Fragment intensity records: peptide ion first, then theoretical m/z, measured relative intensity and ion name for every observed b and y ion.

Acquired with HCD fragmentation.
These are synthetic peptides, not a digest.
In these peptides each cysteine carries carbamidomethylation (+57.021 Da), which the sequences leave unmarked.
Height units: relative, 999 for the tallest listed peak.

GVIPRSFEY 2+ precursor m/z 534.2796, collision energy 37
157.097 190 b2+
182.081 270 y1+
270.181 30 b3+
399.693 10 y6++
523.335 10 b5+
610.367 20 b6+
701.325 40 y5+
757.436 20 b7+
798.378 999 y6+
886.478 70 b8+
911.462 150 y7+

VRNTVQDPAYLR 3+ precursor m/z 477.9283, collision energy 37
175.119 170 y1+
236.137 50 b4++
256.177 40 b2+
288.203 60 y2+
310.182 130 y5++
370.220 70 b3+
451.266 180 y3+
471.267 400 b4+
522.303 290 y4+
570.336 210 b5+
619.356 999 y5+
698.394 50 b6+
734.383 60 y6+
813.421 140 b7+
862.442 60 y7+

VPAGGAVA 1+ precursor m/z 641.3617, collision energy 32
189.123 30 y2+
197.128 160 b2+
268.166 100 b3+
325.187 70 b4+
374.203 20 y5+
382.208 110 b5+
453.246 999 b6+
542.293 340 y7+
552.314 300 b7+

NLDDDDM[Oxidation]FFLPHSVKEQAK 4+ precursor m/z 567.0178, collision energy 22
228.134 236 b2+
343.161 18 b3+
379.552 36 y10+++
428.575 36 y11+++
463.756 36 y8++
477.598 73 y12+++
512.283 400 y9++
526.610 73 y13+++
564.952 73 y14+++
568.825 400 y10++
573.215 18 b5+
603.294 54 y15+++
641.637 127 y16+++
642.359 581 y11++
679.979 999 y17+++
688.242 109 b6+
715.893 400 y12++
717.674 73 y18+++
789.411 36 y13++
835.277 109 b7+
846.924 36 y14++
904.438 36 y15++
982.346 36 b8+

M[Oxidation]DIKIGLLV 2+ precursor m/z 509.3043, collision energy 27
118.086 380 y1+
231.170 430 y2+
263.070 160 b2+
376.154 230 b3+
394.223 220 b7++
450.765 200 b8++
504.249 20 b4+
514.360 30 y5+
617.333 70 b5+
642.455 220 y6+
674.354 80 b6+
755.539 150 y7+
787.438 999 b7+
870.566 90 y8+
900.522 440 b8+

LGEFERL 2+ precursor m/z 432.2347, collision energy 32
132.102 20 y1+
171.113 130 b2+
288.203 100 y2+
300.155 20 b3+
417.246 80 y3+
564.314 310 y4+
693.357 240 y5+
732.367 50 b6+
750.378 999 y6+

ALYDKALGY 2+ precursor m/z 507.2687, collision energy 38
182.081 999 y1+
185.128 640 b2+
239.103 448 y2+
348.192 38 b3+
352.187 51 y3+
423.224 38 y4+
463.219 51 b4+
551.319 307 y5+
591.314 692 b5+
662.351 128 b6+
666.346 410 y6+
775.435 26 b7+
829.409 333 y7+
832.456 13 b8+

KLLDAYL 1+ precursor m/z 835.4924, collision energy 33
242.186 420 b2+
295.165 220 y2+
355.270 999 b3+
366.202 40 y3+
470.297 549 b4+
481.229 70 y4+
541.334 689 b5+
594.313 80 y5+
704.398 679 b6+

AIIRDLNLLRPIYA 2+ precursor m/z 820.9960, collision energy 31
253.118 200 y2+
463.255 200 y4+
569.341 200 b5+
589.872 999 b10++
776.472 400 b13++
785.477 999 y13++
1072.651 400 y9+
1187.678 400 y10+

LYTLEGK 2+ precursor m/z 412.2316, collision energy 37
147.113 210 y1+
204.134 999 y2+
277.155 70 b2+
333.177 549 y3+
378.202 30 b3+
446.261 260 y4+
547.309 390 y5+
710.372 120 y6+